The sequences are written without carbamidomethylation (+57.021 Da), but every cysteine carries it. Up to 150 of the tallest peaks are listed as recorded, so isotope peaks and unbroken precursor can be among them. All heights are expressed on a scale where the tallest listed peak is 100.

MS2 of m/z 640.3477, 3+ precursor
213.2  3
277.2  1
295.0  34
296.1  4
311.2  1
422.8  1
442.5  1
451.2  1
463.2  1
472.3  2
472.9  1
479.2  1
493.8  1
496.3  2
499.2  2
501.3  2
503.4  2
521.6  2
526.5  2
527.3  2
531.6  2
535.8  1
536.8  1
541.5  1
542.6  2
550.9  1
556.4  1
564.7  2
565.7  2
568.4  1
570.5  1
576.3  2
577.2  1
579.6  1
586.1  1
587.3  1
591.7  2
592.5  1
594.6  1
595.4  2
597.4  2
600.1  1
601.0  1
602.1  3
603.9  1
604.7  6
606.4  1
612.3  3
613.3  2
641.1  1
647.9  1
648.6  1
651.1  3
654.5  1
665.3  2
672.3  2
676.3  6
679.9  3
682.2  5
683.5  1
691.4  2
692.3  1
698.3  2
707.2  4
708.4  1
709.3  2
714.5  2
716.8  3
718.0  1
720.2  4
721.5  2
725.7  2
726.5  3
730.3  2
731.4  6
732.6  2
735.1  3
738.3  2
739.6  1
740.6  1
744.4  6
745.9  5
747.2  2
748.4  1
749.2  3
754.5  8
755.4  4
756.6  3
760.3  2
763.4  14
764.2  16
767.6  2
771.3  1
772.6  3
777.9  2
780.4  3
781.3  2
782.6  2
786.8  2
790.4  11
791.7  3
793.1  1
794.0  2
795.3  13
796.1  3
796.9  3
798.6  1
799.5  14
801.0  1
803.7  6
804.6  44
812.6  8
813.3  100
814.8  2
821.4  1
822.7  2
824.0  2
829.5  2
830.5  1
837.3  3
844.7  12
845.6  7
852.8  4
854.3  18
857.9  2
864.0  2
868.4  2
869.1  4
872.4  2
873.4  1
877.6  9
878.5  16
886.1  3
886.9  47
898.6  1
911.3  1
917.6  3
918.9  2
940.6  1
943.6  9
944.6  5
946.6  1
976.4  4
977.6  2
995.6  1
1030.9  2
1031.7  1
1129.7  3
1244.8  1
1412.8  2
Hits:
1. VITTSKTIVWNGPAGVFE [99%]
Modifications: none; Chemical formula: C89H139N21O26; Precursor mass error: +0.7 ppm; Cleavages seen: 10 of 17; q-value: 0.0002; From protein: Phosphoglycerate kinase (pgk1, O60101); Neutral mass: 1918.021 Da; Order not fixed by the main ion series: V1-I2, T3-T7, I8-V9, P13-A14
Fragment ions: y2 = 295.0, y7 = 676.3, y8 = 790.4, y9 = 976.4, y16(2+) = 854.3, b2 = 213.2, b7 = 731.4, b9 = 943.6, b9(2+) = 472.3, b10 = 1129.7, b12(2+) = 651.1, b14(2+) = 735.1, b15(2+) = 763.4, b16(2+) = 813.3, b17(2+) = 886.9, b17-18(2+) = 877.6, b7+i = 732.6, b9+i = 944.6, y9+i = 977.6

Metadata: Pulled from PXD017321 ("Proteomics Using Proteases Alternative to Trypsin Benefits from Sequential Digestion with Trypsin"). The biological material was derived from Schizosaccharomyces pombe OY26. Sample details: strain: oy26; material: whole cell lysate; extract: in-gel digest with GluC. The sample was digested using Glu-C. MS/MS on LTQ Orbitrap Elite, fragmentation by CID. Fragments were measured at unit resolution, so match them within 0.5 m/z.